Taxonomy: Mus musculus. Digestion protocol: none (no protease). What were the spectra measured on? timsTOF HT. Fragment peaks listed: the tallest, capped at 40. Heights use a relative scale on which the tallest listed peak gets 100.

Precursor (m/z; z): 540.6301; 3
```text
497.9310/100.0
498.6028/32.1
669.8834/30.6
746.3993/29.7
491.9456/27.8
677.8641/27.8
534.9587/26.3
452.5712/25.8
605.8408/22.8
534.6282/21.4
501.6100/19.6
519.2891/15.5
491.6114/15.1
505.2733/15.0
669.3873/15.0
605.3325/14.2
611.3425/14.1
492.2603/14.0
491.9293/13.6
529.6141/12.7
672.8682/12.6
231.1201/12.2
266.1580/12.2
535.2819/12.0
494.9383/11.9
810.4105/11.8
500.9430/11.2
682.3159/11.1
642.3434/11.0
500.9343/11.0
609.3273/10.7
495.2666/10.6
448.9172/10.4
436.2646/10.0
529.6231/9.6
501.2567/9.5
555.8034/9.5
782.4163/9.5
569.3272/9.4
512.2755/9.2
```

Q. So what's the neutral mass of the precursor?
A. A neutral mass of 1618.868 Da follows from (m/z − 1.00728) × 3.

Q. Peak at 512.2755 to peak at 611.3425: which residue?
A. That is a gap of 99.0670, so it matches valine (V) (residue mass 99.0684).

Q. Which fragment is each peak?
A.
b2: 266.1580
b4: 436.2646
y14+++: 497.9310
b10++: 505.2733
y4: 512.2755
parent-H2O+++: 534.6282
parent-NH3+++: 534.9587
b12++: 605.3325
y5: 611.3425
y12++: 642.3434
b13++: 669.3873
y13++: 677.8641
y14++: 746.3993
a8: 782.4163
b8: 810.4105

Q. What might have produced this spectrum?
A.
- KHAVSEGTKAVTKYT: 99%